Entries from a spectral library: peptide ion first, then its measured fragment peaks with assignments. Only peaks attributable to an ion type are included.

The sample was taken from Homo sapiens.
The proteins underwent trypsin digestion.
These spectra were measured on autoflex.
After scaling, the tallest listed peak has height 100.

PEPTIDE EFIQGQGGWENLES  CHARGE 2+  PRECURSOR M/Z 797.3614
277.118[43] "b2"
372.191[34] "b3-H2O"
390.199[64] "b3"
444.210[36] "y4-H2O"
518.257[85] "b4"
575.286[45] "b5"
591.254[41] "y5"
685.327[64] "b6-H2O"
703.337[100] "b6"
742.345[47] "b7-H2O"
800.347[38] "b8-NH3"
834.350[35] "y7"
891.381[80] "y8"
1003.454[40] "b9"
1076.456[80] "y10"
1115.458[41] "b10-NH3"
1132.511[93] "b10"
1246.541[49] "b11"
1247.546[72] "b11 iso1"
Match confidence: firm, 99%

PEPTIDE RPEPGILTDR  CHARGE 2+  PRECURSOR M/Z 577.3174
366.180[21] "b3-NH3"
383.202[67] "b3"
537.274[32] "b5"
622.361[24] "a6"
632.349[35] "b6-H2O"
650.365[100] "b6"
771.433[88] "y7"
900.476[47] "y8"
979.512[57] "b9"
997.534[71] "y9"
Match confidence: firm, 99%

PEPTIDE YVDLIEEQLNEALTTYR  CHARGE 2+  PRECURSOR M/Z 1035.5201
378.162[35] "b3"
463.255[28] "a4"
491.256[55] "b4"
540.278[44] "y4"
604.330[100] "b5"
653.359[70] "y5"
733.379[27] "b6"
967.492[54] "y8"
990.490[22] "b8"
1026.519[82] "precursor-H2O 2+"
1080.564[51] "y9"
1466.721[35] "y12"
Match confidence: firm, 99%

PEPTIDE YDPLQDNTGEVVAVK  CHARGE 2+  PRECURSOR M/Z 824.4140
211.145[6] "int PL"
317.212[11] "y3"
416.292[6] "y4"
489.235[17] "b4"
515.353[6] "y5"
580.303[5] "y11 2+"
600.264[6] "b5-NH3"
676.859[13] "y13-NH3 2+"
685.368[100] "y13 2+"
701.424[16] "y7"
732.313[5] "b6"
742.887[5] "y14 2+"
802.459[21] "y8"
916.526[12] "y9"
1031.536[14] "y10"
1159.586[5] "y11"
1331.600[6] "b12"
Match confidence: firm, 99%

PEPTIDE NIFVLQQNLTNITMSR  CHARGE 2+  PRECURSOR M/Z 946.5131
228.132[14] "b2"
360.225[13] "int IFV"
375.201[81] "b3"
393.184[15] "y3"
457.244[13] "b4-NH3"
474.270[100] "b4"
488.287[22] "int FVLQ"
494.241[38] "y4"
570.337[9] "b5-NH3"
587.355[59] "b5"
607.317[43] "y5"
698.382[13] "b6-NH3"
715.412[45] "b6"
721.362[39] "y6"
759.409[13] "y13 2+"
822.411[82] "y7"
824.441[10] "y14-NH3 2+"
935.497[54] "y8"
937.993[34] "precursor-NH3 2+"
940.485[17] "b8-NH3"
1049.536[51] "y9"
1070.601[16] "b9"
1177.595[69] "y10"
1305.664[42] "y11"
1418.756[16] "y12"
Match confidence: firm, 99%